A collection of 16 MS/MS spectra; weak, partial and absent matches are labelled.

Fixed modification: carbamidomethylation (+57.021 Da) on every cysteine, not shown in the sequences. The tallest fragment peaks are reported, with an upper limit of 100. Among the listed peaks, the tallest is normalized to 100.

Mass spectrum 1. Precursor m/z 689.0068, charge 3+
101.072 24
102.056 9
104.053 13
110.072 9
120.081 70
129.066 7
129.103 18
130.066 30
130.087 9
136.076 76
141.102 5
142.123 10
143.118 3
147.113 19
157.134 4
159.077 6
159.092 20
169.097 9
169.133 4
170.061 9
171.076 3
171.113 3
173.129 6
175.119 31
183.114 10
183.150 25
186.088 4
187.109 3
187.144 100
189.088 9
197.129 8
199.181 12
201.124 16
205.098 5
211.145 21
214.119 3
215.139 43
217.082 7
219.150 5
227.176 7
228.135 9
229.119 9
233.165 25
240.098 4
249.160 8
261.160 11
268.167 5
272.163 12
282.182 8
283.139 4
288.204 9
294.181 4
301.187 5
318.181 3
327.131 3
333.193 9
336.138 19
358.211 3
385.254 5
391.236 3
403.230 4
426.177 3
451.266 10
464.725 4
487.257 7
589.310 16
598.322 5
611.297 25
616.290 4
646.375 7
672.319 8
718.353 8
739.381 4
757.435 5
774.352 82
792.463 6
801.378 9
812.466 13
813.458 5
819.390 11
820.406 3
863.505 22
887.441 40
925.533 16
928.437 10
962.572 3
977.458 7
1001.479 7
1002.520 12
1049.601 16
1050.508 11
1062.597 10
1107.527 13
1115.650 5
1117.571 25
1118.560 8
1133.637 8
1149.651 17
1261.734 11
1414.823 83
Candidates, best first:
1) ITPIFEEQGYIYCYIR, 0.99
Interpreted peaks:
101.07,imm(Q)
102.06,imm(E)
120.08,imm(F)
136.08,imm(Y)
175.12,y1+
187.14,a2+
197.13,b2-H2O+
215.14,b2+
288.20,y2+
294.18,b3-H2O+
358.21,PIF internal
451.27,y3+
487.26,PIFE internal
611.30,y4+
774.35,y5+
887.44,y6+
1050.51,y7+
1107.53,y8+

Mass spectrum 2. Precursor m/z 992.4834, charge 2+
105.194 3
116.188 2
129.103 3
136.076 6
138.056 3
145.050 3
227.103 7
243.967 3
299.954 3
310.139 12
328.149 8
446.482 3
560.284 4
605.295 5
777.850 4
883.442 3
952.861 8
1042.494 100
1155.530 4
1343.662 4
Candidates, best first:
1) EAPETLTSLPANAEEQQR, 0.60
2) another sequence or form, 0.40
Interpreted peaks:
227.10,PE internal
310.14,PET-H2O internal
328.15,PET internal
560.28,y4+
883.44,y16-H2O++
1042.49,y9+
1343.66,y12+

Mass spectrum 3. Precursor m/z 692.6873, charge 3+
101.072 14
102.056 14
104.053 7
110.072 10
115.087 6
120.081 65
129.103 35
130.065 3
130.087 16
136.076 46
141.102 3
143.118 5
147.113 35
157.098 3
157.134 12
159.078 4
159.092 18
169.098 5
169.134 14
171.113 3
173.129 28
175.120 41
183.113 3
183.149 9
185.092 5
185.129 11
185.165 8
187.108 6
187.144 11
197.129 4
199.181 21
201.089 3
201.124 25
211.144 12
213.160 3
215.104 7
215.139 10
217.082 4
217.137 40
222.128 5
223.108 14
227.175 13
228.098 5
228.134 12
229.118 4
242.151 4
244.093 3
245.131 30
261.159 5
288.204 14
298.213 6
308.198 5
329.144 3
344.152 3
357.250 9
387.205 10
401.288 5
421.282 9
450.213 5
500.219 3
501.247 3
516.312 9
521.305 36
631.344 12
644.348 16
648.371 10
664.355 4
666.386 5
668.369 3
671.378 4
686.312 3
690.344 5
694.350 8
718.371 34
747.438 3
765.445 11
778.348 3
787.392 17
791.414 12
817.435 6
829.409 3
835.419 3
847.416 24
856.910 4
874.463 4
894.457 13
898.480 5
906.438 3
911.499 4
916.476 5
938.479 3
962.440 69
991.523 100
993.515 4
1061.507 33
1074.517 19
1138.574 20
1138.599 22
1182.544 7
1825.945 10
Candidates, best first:
1) YSPPLLSGTVVDESDDILR, 0.99
Interpreted peaks:
102.06,imm(E)
136.08,imm(Y)
175.12,y1+
223.11,a2+
288.20,y2+
308.20,PPL internal
401.29,y3+
421.28,PPLL internal
516.31,y4+
631.34,y5+
671.38,b6+
718.37,y6+
829.41,y7-H2O+
847.42,y7+
916.48,b9+
962.44,y8+
1061.51,y9+
1825.95,y17+

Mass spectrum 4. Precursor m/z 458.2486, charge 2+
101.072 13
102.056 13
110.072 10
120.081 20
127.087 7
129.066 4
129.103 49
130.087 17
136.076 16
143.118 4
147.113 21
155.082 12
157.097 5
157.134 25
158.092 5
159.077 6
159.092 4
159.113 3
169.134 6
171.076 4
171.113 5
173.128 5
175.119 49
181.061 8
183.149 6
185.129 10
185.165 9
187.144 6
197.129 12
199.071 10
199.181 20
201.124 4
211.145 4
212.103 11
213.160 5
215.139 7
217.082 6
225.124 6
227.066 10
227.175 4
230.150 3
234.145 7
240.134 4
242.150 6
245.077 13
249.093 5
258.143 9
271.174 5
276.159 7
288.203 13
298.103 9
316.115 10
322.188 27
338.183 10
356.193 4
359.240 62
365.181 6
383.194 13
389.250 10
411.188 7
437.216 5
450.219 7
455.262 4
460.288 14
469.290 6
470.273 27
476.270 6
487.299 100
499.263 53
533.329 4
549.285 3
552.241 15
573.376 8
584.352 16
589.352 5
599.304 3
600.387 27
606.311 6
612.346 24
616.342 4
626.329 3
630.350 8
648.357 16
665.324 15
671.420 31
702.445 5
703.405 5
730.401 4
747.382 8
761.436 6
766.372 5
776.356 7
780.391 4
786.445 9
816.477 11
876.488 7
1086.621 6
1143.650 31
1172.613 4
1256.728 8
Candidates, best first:
1) EDALQAIR, 0.99
Interpreted peaks:
101.07,imm(Q)
102.06,a1+
158.09,y1-NH3+
175.12,y1+
217.08,a2+
227.07,b2-H2O+
245.08,b2+
271.17,y2-NH3+
288.20,y2+
298.10,b3-H2O+
316.12,b3+
359.24,y3+
411.19,b4-H2O+
469.29,y4-H2O+
470.27,y4-NH3+
487.30,y4+
600.39,y5+
671.42,y6+
786.45,y7+

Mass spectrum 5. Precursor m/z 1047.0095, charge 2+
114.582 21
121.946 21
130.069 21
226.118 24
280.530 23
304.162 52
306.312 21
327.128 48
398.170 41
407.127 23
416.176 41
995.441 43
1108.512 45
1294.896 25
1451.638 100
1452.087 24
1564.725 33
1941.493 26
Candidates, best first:
1) ESGAAILDEVLNAYEVDER, 0.90
Interpreted peaks:
304.16,y2+
327.13,b4-H2O+
398.17,b5-H2O+
416.18,b5+
995.44,y8+
1108.51,y9+
1451.64,y12+
1564.73,y13+

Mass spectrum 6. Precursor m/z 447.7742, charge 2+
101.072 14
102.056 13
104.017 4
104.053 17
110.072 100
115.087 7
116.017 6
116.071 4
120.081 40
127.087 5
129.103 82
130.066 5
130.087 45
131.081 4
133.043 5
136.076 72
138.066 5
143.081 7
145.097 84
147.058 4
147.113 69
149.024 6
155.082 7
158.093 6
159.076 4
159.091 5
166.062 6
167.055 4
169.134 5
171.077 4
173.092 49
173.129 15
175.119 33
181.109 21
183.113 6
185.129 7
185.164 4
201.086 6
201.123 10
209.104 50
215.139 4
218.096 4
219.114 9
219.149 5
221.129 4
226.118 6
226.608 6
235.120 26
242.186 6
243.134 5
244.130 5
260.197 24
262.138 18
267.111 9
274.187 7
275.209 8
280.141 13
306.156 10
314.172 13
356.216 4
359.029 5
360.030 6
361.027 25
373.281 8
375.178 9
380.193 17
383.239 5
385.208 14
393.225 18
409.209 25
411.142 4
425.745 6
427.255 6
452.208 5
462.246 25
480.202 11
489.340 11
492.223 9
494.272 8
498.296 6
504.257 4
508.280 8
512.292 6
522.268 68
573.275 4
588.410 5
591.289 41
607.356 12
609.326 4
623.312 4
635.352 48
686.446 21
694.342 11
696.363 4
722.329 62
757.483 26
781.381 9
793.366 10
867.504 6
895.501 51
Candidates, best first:
1) HAALEILK, 0.99
Interpreted peaks:
102.06,imm(E)
110.07,imm(H)
129.10,y1-H2O+
130.09,y1-NH3+
147.11,y1+
181.11,a2+
209.10,b2+
242.19,y2-H2O+
260.20,y2+
280.14,b3+
314.17,ALE internal
356.22,LEI internal
373.28,y3+
385.21,AALE internal
393.23,b4+
427.26,ALEI internal
494.27,a5+
504.26,b5-H2O+
522.27,b5+
607.36,a6+
635.35,b6+
686.45,y6+
757.48,y7+

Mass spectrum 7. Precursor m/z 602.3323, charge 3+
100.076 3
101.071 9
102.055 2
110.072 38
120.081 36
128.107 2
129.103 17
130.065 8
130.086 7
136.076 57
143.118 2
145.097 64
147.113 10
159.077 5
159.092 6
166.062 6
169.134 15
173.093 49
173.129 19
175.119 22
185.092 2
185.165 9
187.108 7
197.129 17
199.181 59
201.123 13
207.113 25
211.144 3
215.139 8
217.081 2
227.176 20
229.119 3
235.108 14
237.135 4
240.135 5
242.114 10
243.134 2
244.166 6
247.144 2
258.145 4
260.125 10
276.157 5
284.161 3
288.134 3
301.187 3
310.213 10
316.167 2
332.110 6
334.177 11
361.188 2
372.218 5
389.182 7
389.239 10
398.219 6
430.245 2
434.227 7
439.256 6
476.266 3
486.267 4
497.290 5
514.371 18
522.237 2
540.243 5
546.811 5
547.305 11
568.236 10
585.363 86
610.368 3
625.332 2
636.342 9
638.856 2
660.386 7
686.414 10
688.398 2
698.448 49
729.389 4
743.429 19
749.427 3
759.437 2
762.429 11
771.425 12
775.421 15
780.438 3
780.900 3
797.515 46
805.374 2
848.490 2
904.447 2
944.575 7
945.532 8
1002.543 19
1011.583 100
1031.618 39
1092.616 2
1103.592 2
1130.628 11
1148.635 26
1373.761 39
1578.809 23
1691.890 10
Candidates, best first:
1) LLDTDVHPLDGDLLIR, 0.90
Interpreted peaks:
110.07,imm(H)
175.12,y1+
199.18,a2+
227.18,b2+
332.11,DTD internal
497.29,y9-H2O++
514.37,y4+
686.41,y6+
780.90,y14-H2O++
1011.58,y9+
1130.63,y10-H2O+
1148.64,y10+
1578.81,y14+
1691.89,y15+

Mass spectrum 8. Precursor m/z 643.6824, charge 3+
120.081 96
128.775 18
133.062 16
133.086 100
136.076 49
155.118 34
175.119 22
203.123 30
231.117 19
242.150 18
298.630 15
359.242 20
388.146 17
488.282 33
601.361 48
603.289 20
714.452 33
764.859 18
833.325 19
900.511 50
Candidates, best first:
1) VMMAGLVAQQDALLEALR, 0.90
Interpreted peaks:
175.12,y1+
203.12,a2+
231.12,b2+
242.15,AGL internal
359.24,y3+
488.28,y4+
601.36,y5+
603.29,b6+
714.45,y6+
900.51,y8+

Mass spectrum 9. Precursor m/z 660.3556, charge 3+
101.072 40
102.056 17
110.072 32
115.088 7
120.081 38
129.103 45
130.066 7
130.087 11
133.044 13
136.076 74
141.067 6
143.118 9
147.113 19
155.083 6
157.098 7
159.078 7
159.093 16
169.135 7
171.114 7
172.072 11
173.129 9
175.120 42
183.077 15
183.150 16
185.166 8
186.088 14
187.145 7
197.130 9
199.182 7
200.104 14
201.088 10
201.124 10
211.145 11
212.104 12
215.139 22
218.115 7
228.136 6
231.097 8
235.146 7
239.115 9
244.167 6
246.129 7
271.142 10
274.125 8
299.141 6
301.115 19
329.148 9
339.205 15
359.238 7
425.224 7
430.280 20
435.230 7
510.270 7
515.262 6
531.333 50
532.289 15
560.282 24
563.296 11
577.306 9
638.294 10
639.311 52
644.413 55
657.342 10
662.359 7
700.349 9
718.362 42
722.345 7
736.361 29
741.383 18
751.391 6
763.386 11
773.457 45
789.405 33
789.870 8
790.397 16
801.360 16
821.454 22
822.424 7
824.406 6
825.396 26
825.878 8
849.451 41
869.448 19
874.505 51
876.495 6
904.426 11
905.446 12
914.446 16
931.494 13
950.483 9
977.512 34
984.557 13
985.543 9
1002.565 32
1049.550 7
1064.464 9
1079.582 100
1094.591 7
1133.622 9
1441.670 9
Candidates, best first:
1) LTTHGEPLQQTEITAALR, 0.99
Interpreted peaks:
101.07,imm(Q)
102.06,imm(E)
110.07,imm(H)
175.12,y1+
187.15,a2+
197.13,b2-H2O+
215.14,b2+
339.21,PLQ internal
359.24,y3+
425.22,b8++
430.28,y4+
510.27,b5+
531.33,y5+
639.31,b6+
644.41,y6+
718.36,b7-H2O+
736.36,b7+
773.46,y7+
821.45,a8+
849.45,b8+
874.51,y8+
977.51,b9+
984.56,y9-H2O+
985.54,y9-NH3+
1002.57,y9+

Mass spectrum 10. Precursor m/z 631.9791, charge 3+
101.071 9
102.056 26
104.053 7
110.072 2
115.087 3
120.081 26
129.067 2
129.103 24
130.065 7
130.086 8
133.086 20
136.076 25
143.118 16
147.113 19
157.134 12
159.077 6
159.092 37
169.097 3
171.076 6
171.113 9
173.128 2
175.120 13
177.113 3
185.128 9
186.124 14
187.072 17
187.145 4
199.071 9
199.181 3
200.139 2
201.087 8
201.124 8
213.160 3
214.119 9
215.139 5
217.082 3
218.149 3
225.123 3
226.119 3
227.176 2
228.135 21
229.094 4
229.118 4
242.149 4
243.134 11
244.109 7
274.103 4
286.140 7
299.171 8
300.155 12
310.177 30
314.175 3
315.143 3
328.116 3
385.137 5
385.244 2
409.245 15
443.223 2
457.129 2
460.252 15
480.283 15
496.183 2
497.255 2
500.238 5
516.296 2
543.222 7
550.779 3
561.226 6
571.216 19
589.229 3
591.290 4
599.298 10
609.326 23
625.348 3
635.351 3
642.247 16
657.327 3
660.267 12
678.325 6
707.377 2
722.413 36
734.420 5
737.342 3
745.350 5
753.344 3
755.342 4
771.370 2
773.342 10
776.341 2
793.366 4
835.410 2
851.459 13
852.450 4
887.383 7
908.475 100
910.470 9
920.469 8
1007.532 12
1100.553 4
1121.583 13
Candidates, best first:
1) ESEGWALNVGELEAVYK, 0.99
Interpreted peaks:
102.06,a1+
129.10,y1-H2O+
130.09,y1-NH3+
136.08,imm(Y)
143.12,AV-CO internal
147.11,y1+
157.13,AL-CO internal
159.08,EG-CO internal
159.09,imm(W)
171.11,AV internal
185.13,AL internal
186.12,NV-CO internal
187.07,EG internal
199.07,b2-H2O+
200.14,LN-CO internal
201.09,EA internal
214.12,NV internal
215.14,EL-CO internal
217.08,b2+
225.12,EL-H2O internal
228.14,LN internal
243.13,EL internal
244.11,GW internal
274.10,SEG internal
286.14,VGE internal
299.17,ALN internal
300.16,GEL internal
310.18,y2+
315.14,GWA internal
328.12,b3-H2O+
385.14,b4-H2O+
409.25,y3+
480.28,y4+
571.22,b5-H2O+
589.23,b5+
609.33,y5+
642.25,b6-H2O+
660.27,b6+
722.41,y6+
745.35,a7+
755.34,b7-H2O+
773.34,b7+
851.46,y7+
887.38,b8+
908.48,y8+
1007.53,y9+
1121.58,y10+

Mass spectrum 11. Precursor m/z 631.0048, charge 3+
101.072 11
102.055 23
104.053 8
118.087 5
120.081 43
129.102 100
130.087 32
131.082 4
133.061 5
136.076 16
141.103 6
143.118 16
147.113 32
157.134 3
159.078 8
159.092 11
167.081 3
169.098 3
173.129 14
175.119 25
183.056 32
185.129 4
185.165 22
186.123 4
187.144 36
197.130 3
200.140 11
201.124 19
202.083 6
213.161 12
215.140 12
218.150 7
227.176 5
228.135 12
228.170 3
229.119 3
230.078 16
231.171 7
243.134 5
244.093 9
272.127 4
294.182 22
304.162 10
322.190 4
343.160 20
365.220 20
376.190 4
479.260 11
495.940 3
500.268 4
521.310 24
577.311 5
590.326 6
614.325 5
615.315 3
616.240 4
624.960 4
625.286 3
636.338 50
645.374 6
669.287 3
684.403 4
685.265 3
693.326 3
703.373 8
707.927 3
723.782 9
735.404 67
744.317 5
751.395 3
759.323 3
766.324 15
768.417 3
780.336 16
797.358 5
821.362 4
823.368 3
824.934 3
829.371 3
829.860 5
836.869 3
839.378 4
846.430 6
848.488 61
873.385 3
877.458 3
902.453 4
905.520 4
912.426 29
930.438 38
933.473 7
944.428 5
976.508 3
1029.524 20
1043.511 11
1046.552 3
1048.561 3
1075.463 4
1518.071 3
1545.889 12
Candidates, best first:
1) KVPGGSMGESILVDGVAFK, 0.99
Interpreted peaks:
102.06,imm(E)
104.05,imm(M)
120.08,imm(F)
129.10,y1-H2O+
130.09,y1-NH3+
147.11,y1+
202.08,GGS internal
228.14,GVA internal
228.17,b2+
272.13,VDG internal
294.18,y2+
343.16,DGVA internal
365.22,y3+
521.31,y5+
636.34,y6+
735.40,y7+
848.49,y8+
912.43,b10-H2O+
930.44,b10+
1043.51,b11+

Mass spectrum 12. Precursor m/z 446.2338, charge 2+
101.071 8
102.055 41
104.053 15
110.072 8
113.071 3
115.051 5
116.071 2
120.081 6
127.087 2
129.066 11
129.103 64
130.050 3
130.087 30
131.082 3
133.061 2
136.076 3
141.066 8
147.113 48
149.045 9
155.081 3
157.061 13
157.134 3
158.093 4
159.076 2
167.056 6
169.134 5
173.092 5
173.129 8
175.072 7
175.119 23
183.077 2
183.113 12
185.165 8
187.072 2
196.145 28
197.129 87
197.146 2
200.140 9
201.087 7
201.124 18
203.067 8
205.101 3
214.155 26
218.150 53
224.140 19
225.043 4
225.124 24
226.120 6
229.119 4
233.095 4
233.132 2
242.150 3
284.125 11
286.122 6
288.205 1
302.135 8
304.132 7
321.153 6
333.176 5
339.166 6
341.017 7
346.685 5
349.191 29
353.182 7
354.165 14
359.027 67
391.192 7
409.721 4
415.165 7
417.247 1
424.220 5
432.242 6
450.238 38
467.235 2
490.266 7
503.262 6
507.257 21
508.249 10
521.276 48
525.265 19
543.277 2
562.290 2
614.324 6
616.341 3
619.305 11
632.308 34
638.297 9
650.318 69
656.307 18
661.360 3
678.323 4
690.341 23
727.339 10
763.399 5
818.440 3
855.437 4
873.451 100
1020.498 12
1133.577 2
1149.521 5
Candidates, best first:
1) QLEATMAK, 0.99
Interpreted peaks:
101.07,a1+
102.06,imm(E)
104.05,imm(M)
129.10,y1-H2O+
130.09,y1-NH3+
147.11,y1+
155.08,AT-H2O internal
173.09,AT internal
183.08,EA-H2O internal
200.14,y2-H2O+
201.09,EA internal
201.12,y2-NH3+
205.10,TM-CO internal
214.16,a2+
218.15,y2+
224.14,b2-H2O+
225.12,b2-NH3+
233.10,TM internal
242.15,b2+
284.13,EAT-H2O internal
286.12,ATM-H2O internal
302.14,EAT internal
304.13,ATM internal
349.19,y3+
353.18,b3-H2O+
354.17,b3-NH3+
424.22,b4-H2O+
450.24,y4+
503.26,y5-H2O+
521.28,y5+
525.27,b5-H2O+
543.28,b5+
632.31,y6-H2O+
650.32,y6+
656.31,b6-H2O+
727.34,b7-H2O+
763.40,y7+

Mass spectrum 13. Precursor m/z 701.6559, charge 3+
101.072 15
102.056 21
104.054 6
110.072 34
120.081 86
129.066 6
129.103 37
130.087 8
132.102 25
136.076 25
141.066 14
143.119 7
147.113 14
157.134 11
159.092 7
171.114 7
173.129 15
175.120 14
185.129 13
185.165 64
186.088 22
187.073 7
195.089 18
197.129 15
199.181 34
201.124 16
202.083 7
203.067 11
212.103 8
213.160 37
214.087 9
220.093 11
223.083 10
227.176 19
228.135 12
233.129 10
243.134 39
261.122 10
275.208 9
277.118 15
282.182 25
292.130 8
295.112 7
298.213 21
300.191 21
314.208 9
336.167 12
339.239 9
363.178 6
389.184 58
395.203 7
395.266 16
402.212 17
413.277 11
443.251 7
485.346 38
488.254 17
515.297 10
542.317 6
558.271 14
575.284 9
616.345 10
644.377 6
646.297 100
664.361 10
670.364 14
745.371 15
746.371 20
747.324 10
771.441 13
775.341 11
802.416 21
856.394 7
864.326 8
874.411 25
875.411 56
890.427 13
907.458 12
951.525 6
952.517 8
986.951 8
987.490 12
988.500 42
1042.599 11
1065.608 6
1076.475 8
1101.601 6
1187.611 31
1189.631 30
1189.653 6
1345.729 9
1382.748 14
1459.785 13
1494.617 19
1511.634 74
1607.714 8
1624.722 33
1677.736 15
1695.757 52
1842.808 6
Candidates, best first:
1) HGTVYMGDGNINHDIAFEL, 0.90
Interpreted peaks:
102.06,imm(E)
104.05,imm(M)
110.07,imm(H)
120.08,imm(F)
132.10,y1+
136.08,imm(Y)
195.09,b2+
243.13,y2-H2O+
395.20,b4+
558.27,b5+
747.32,b14-H2O++
1494.62,b14-NH3+
1511.63,b14+
1607.71,b15-NH3+
1624.72,b15+
1677.74,b16-H2O+
1695.76,b16+
1842.81,b17+

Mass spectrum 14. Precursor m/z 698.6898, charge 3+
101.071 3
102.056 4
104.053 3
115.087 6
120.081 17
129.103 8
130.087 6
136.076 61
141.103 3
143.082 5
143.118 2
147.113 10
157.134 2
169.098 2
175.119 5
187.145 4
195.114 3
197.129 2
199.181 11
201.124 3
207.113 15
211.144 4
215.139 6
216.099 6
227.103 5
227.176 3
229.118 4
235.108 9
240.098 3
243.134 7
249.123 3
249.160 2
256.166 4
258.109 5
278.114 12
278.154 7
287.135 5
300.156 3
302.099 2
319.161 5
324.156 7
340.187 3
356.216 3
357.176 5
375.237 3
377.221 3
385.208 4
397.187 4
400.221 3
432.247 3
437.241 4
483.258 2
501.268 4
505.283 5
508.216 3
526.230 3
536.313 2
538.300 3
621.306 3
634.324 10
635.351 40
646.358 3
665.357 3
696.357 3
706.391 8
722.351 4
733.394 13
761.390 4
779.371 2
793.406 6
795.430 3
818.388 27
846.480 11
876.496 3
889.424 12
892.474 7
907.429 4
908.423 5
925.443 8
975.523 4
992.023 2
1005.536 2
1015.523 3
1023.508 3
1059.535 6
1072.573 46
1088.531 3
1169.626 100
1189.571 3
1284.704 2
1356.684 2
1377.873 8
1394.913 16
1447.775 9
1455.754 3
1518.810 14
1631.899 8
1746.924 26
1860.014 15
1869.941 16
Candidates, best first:
1) GGYFTLTNAPPELVEQVMK, 0.99
Interpreted peaks:
101.07,imm(Q)
102.06,imm(E)
104.05,imm(M)
120.08,imm(F)
129.10,y1-H2O+
130.09,y1-NH3+
136.08,imm(Y)
141.10,AP-CO internal
147.11,y1+
169.10,AP internal
187.15,TL-CO internal
195.11,PP internal
197.13,TL-H2O internal
201.12,VE-CO internal
215.14,TL internal
216.10,TN internal
227.10,PE internal
229.12,VE internal
240.10,EQ-H2O internal
243.13,EL internal
249.12,FT internal
258.11,EQ internal
278.11,b3+
278.15,y2+
287.14,TNA internal
324.16,PPE internal
340.19,PEL internal
357.18,VEQ internal
377.22,y3+
400.22,LTNA internal
437.24,PPEL internal
505.28,y4+
508.22,b5-H2O+
526.23,b5+
621.31,b6-H2O+
634.32,y5+
665.36,PPELVE internal
696.36,PELVEQ internal
722.35,b7-H2O+
733.39,y6+
846.48,y7+
907.43,b9-H2O+
908.42,b9-NH3+
925.44,b9+
975.52,y8+
1072.57,y9+
1169.63,y10+
1455.75,y13+

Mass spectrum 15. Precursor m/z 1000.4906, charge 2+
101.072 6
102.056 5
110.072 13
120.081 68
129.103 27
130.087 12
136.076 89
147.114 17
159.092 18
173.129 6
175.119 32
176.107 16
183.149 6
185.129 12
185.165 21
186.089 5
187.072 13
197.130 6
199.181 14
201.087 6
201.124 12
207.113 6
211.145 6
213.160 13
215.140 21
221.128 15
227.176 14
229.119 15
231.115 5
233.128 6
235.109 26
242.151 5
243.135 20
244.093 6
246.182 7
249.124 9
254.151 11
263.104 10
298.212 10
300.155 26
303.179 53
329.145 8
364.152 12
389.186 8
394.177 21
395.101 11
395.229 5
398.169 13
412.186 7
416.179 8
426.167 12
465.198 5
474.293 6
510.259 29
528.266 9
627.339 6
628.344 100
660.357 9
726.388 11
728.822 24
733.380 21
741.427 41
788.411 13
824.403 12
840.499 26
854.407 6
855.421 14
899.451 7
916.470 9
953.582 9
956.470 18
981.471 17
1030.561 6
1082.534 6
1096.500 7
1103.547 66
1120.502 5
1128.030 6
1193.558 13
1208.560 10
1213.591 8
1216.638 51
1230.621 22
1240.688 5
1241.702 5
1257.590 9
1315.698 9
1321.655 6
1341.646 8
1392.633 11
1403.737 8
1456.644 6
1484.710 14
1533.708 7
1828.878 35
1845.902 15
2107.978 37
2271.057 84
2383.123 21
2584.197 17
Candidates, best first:
1) YDFATSVLFTEAELHTR, 0.99
Interpreted peaks:
102.06,imm(E)
110.07,imm(H)
120.08,imm(F)
136.08,imm(Y)
175.12,y1+
398.17,a3+
426.17,b3+
726.39,y6+
855.42,y7+
956.47,y8+
1103.55,y9+
1216.64,y10+
1315.70,y11+
1456.64,b13-H2O+

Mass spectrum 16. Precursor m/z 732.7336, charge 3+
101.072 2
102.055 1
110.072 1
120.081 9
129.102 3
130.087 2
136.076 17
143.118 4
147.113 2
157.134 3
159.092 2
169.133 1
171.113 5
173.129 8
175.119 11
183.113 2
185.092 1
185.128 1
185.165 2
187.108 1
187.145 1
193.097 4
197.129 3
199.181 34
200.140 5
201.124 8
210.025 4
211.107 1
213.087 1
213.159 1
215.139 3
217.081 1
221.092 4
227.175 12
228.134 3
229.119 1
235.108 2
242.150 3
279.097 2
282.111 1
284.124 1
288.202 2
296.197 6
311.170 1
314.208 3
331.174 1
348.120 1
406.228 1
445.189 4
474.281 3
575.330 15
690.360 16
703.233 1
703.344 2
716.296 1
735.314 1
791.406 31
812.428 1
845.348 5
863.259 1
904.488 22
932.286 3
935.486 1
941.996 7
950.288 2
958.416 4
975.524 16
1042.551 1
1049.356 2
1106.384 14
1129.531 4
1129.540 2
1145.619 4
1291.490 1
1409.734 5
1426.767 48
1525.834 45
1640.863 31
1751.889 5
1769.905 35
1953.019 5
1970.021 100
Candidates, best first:
1) LISLEDVPVNLEETEAIRR, 0.90
Interpreted peaks:
102.06,imm(E)
157.13,AI-CO internal
169.13,VP-CO internal
173.13,IS-CO internal
175.12,y1+
183.11,IS-H2O internal
185.13,AI internal
197.13,VP internal
199.18,a2+
200.14,NL-CO internal
201.12,IS internal
227.18,b2+
228.13,NL internal
296.20,b3-H2O+
311.17,PVN internal
314.21,b3+
812.43,y14-NH3++
942.00,y16++
1409.73,y12-NH3+
1426.77,y12+
1525.83,y13+
1640.86,y14+
1751.89,y15-H2O+
1769.91,y15+
1970.02,y17+

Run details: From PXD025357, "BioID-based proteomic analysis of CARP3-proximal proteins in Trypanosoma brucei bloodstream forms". Species: Trypanosoma brucei. Digestion: trypsin. The measurements were made on Q Exactive. Where isotope peaks gave a fragment's charge, it was converted to its singly charged m/z.